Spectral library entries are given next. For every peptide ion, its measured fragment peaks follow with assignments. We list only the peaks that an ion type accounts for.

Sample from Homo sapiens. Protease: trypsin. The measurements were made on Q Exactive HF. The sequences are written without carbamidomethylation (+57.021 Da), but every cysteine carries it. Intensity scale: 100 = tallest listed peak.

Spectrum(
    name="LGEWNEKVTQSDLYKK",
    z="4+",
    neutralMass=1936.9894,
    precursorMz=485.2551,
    data={
    102.055: (22, "Imm-E"),
    129.102: (100, "y1-H2O"),
    130.086: (17, "y1-NH3"),
    136.075: (19, "Imm-Y"),
    143.118: (8, "a2"),
    147.112: (22, "y1"),
    159.092: (80, "Imm-W"),
    171.113: (7, "b2"),
    275.207: (17, "y2"),
    316.150: (6, "int SDL"),
    430.168: (5, "int EWN"),
    438.269: (14, "y3"),
    471.253: (6, "int NEKV"),
    551.351: (18, "y4"),
    605.346: (4, "y10 2+"),
    661.360: (4, "y11-NH3 2+"),
    666.381: (6, "y5"),
    669.869: (4, "y11 2+"),
    717.876: (5, "y12-H2O 2+"),
    718.373: (6, "y12-NH3 2+"),
    726.882: (16, "y12 2+"),
    753.411: (19, "y6"),
    811.400: (5, "y13-NH3 2+"),
    819.928: (7, "y13 2+"),
    864.454: (5, "y7-NH3"),
    982.521: (16, "y8"),
    1081.582: (8, "y9")
}
)
Posterior probability: 99%